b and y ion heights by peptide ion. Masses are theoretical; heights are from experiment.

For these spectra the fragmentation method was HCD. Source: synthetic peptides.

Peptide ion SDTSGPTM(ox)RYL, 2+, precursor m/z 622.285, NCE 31
132.102:0.04 y1;
203.066:0.53 b2;
304.114:0.27 b3;
398.705:0.44 y6^2+;
427.215:0.20 y7^2+;
451.266:0.13 y3;
470.731:0.13 y8^2+;
521.255:0.06 y9^2+;
598.302:0.16 y4;
699.349:0.15 y5;
796.402:0.70 y6;
853.424:1.00 y7;
940.456:0.64 y8;
1041.503:0.15 y9

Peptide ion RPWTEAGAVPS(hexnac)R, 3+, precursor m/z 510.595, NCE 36
175.119:0.31 y1;
254.161:0.08 b2;
399.698:0.03 b7^2+;
435.217:0.03 b8^2+;
562.283:1.00 y3;
661.352:0.14 y4;
670.331:0.23 b5;
732.389:0.03 y5;
789.410:0.07 y6;
798.389:0.39 b7;
869.426:0.59 b8;
968.495:0.14 b9

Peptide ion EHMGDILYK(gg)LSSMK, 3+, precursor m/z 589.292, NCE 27
147.113:0.18 y1;
267.109:0.26 b2;
278.153:0.09 y2;
342.145:0.01 b6^2+;
365.185:0.21 y3;
398.149:0.08 b3;
398.687:0.03 b7^2+;
404.223:0.15 y6^2+;
452.217:0.52 y4;
485.755:0.68 y7^2+;
542.297:0.21 y8^2+;
565.301:0.79 y5;
570.198:0.26 b5;
598.839:0.07 y9^2+;
601.287:0.10 b9^2+;
656.352:0.02 y10^2+;
657.829:0.03 b10^2+;
683.282:1.00 b6;
684.863:0.04 y11^2+;
701.345:0.02 b11^2+;
744.861:0.01 b12^2+;
750.383:0.19 y12^2+;
796.366:0.64 b7;
807.439:0.64 y6;
959.429:0.24 b8;
970.503:0.78 y7;
1083.587:0.07 y8

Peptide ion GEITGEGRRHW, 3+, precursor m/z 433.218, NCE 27
187.071:0.15 b2;
300.155:0.02 b3;
342.156:0.01 y2;
356.194:0.04 y5^2+;
449.226:0.19 y7^2+;
499.749:0.85 y8^2+;
547.279:0.04 b10^2+;
556.291:1.00 y9^2+

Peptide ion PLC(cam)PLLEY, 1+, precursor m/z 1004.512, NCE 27
211.144:0.28 b2;
371.175:1.00 b3;
424.208:0.06 y3;
468.228:0.08 b4;
581.312:0.31 b5;
634.345:0.41 y5;
694.396:0.23 b6;
794.375:0.10 y6;
823.438:0.11 b7

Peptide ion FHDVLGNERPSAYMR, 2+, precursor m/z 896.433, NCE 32
175.119:0.25 y1;
285.135:0.33 b2;
306.159:0.02 y2;
400.162:0.30 b3;
440.727:0.02 y7^2+;
469.223:0.03 y3;
499.230:0.15 b4;
540.260:0.01 y4;
562.269:0.02 y9^2+;
590.780:0.03 y10^2+;
612.314:0.10 b5;
647.322:0.06 y11^2+;
669.336:0.04 b6;
696.856:1.00 y12^2+;
724.345:0.26 y6;
743.857:0.03 b13^2+;
754.370:0.16 y13^2+;
783.378:0.03 b7;
809.378:0.03 b14^2+;
822.899:0.08 y14^2+;
880.446:0.09 y7;
912.421:0.06 b8;
1068.522:0.08 b9;
1180.553:0.03 y10;
1252.607:0.01 b11;
1293.637:0.02 y11;
1323.644:0.02 b12;
1486.707:0.01 b13;
1617.748:0.07 b14

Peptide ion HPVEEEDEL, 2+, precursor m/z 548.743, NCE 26
132.102:0.52 y1;
235.119:0.11 b2;
261.145:0.05 y2;
334.187:0.07 b3;
361.161:0.03 b6^2+;
376.171:0.02 y3;
418.675:0.03 b7^2+;
463.230:0.09 b4;
483.196:0.02 b8^2+;
592.273:0.16 b5;
721.315:0.32 b6;
836.342:0.63 b7;
965.385:1.00 b8

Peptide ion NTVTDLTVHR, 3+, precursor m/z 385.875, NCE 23
156.593:0.02 y2^2+;
175.119:0.08 y1;
206.127:0.04 y3^2+;
216.098:0.20 b2;
256.651:0.07 y4^2+;
312.178:0.19 y2;
313.193:0.20 y5^2+;
315.166:0.03 b3;
370.706:0.23 y6^2+;
411.246:0.26 y3;
421.230:1.00 y7^2+;
470.764:0.61 y8^2+;
512.294:0.35 y4;
521.288:0.11 y9^2+;
625.378:0.14 y5;
740.405:0.22 y6;
841.453:0.18 y7

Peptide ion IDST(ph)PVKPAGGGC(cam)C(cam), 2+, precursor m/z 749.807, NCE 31
179.048:0.90 y1;
229.118:0.54 b2;
316.150:0.18 b3;
339.079:0.50 y2;
396.101:0.14 y3;
501.728:0.07 y10^2+;
510.144:0.17 y5;
678.233:1.00 y7;
693.286:0.13 b6;
806.328:0.50 y8;
821.380:0.18 b7;
1002.450:0.87 y10;
1160.535:0.16 b12;
1320.565:0.12 b13

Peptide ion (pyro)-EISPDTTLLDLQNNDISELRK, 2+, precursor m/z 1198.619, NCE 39
147.113:0.09 y1;
225.123:0.11 b2;
303.214:0.30 y2;
312.155:0.27 b3;
409.208:0.06 b4;
416.298:0.71 y3;
524.235:0.40 b5;
545.341:0.15 y4;
625.283:0.34 b6;
632.373:0.49 y5;
745.457:1.00 y6;
860.484:0.18 y7;
974.527:0.23 y8;
1088.569:0.58 y9;
1216.628:0.41 y10;
1329.712:0.83 y11;
1444.739:0.79 y12;
1557.823:0.46 y13;
1670.907:0.23 y14;
1771.955:0.12 y15